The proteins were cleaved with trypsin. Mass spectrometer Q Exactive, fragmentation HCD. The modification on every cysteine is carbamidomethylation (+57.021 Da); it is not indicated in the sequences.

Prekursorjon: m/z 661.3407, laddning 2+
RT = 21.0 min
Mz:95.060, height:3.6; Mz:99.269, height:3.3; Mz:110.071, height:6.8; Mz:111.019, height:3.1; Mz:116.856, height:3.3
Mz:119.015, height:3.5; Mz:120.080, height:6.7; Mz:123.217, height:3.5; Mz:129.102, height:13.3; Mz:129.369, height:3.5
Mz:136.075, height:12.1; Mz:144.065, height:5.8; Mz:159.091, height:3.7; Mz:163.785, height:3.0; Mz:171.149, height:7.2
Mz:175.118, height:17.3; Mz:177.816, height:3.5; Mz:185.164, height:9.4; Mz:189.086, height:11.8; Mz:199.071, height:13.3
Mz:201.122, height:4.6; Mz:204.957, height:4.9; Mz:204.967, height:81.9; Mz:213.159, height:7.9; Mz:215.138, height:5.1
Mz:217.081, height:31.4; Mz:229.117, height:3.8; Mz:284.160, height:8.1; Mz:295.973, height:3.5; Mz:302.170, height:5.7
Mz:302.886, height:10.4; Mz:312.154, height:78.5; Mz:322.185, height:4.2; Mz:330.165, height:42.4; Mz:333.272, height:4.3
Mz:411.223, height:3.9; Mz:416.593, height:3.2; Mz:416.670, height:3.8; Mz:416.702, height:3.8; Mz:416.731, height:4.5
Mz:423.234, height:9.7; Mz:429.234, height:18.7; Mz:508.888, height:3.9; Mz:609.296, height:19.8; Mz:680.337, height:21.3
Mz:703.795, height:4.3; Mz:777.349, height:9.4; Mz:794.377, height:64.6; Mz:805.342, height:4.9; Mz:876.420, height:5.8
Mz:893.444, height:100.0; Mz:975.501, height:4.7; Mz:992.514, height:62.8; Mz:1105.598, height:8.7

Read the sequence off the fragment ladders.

The neutral mass of the precursor (m/z 661.3407, 2+) is 1320.667 Da.

y series from the C-terminal end, starting value H2O + H+ (19.018):
y1 175.118: +156.100 = R
y2 322.185: +147.067 = F
y3 423.234: +101.049 = T
y ion 609.296: +186.062 = possibly W, or A + D, or E + G (order not shown)
y ion 680.337: +71.041 = A
y ion 794.377: +114.040 = N
y ion 893.444: +99.067 = V
y ion 992.514: +99.070 = V
y ion 1105.598: +113.084 = L/I
Going from the last y ion to the whole peptide (MH+): 216.08 = possibly D + T, or E + S (order not shown)

We read the b series from the N-terminus, starting from a proton (1.007):
b2 217.081: +216.074 = possibly D + T, or E + S (order not shown)
b3 330.165: +113.084 = L/I
b4 429.234: +99.069 = V

From these steps alone: [gap 216.074]LVVNA[gap 186.062]TFR. Mass does not tell L from I, so L stands for either.

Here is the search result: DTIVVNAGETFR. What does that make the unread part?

- DT: calculated 216.075, observed 216.074
- GE: calculated 186.064, observed 186.062
The peptide's calculated mass is 1320.667 Da.

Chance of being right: 99%
Assigned peaks: immonium F (120.080), y1 (175.118), IV-CO internal (185.164), a2 (189.086), b2-H2O (199.071), IV internal (213.159), TI internal (215.138), b2 (217.081), a3 (302.170), b3-H2O (312.154), y2 (322.185), b3 (330.165), b4-H2O (411.223), y3 (423.234), b4 (429.234), y5 (609.296), y6 (680.337), y7-NH3 (777.349), y7 (794.377), y8-NH3 (876.420), y8 (893.444), y9 (992.514), y10 (1105.598)